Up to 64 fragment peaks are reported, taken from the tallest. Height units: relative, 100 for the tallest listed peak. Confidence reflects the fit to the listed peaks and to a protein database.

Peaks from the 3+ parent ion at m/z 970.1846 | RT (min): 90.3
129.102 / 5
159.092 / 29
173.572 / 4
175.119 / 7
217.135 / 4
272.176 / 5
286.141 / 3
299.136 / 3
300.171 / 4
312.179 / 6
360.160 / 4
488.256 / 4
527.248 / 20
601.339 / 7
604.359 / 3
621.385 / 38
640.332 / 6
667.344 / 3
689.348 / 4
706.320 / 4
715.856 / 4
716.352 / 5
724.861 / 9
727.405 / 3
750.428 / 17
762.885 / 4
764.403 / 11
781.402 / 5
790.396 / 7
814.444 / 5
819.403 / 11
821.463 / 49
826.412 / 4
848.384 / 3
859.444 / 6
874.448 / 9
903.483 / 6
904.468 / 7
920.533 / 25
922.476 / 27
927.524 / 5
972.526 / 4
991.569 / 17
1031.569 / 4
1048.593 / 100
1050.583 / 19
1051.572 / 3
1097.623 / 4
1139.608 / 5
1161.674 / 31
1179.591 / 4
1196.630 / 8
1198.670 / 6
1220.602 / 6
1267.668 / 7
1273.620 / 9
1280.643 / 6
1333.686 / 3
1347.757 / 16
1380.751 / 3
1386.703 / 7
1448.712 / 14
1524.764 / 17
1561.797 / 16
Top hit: KLMDLYGTPSNIDIWLGAVAEPLVHR (0.99)
Chemical formula: C133H210N34O37S
Theoretical neutral mass: 2907.5317 Da
Precursor error: +0.1 ppm
Bonds covered: 17 of 25
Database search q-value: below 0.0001
Protein match: Lactoperoxidase (Lpo, Q5SW46)
Location: 594-619
Species: Mus musculus
Observed mass: 2907.532 Da
Stretches of unproven order: K1-D4, G7-T8, P9-N11, P22-V24
Marked peaks:
- 159.092: immonium W
- 175.119: y1+
- 272.176: int IW-CO
- 299.136: int PSN
- 300.171: int IW
- 312.179: y2+
- 360.160: int LMD
- 488.256: b4+
- 527.248: int PSNID
- 601.339: b5+
- 604.359: y5-NH3+
- 621.385: y5+
- 640.332: int PSNIDI
- 667.344: b12++
- 715.856: b13-H2O++
- 716.352: b13-NH3++
- 724.861: b13++
- 750.428: y6+
- 764.403: b6+
- 781.402: b14++
- 821.463: y7+
- 874.448: b15++
- 904.468: b8-H2O+
- 920.533: y8+
- 922.476: b8+
- 991.569: y9+
- 1031.569: y10-NH3+
- 1048.593: y10+
- 1161.674: y11+
- 1220.602: b11+
- 1333.686: b12+
- 1347.757: y12+
- 1448.712: b13+
- 1561.797: b14+
Probable second peptide in the scan: DGIEPGHIPGSVNIPFTEFLTNEGLEK (3+), giving b3+ 286.141, y6+ 689.348, b7+ 706.320, y7+ 790.396, b8+ 819.403, y8+ 903.483, y10+ 1179.591, b13+ 1273.620, y11+ 1280.643, b14+ 1386.703, y13+ 1524.764

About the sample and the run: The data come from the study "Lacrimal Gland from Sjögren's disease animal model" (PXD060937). Organism(s): Mus musculus. Sample conditions: material: lacrimal gland; strain: BALB/c; health: healthy control; time: 38 weeks of age; extract: urea lysate, S-Trap tryptic digest. Digested with trypsin. Which instrument and fragmentation? Orbitrap Fusion ETD and HCD.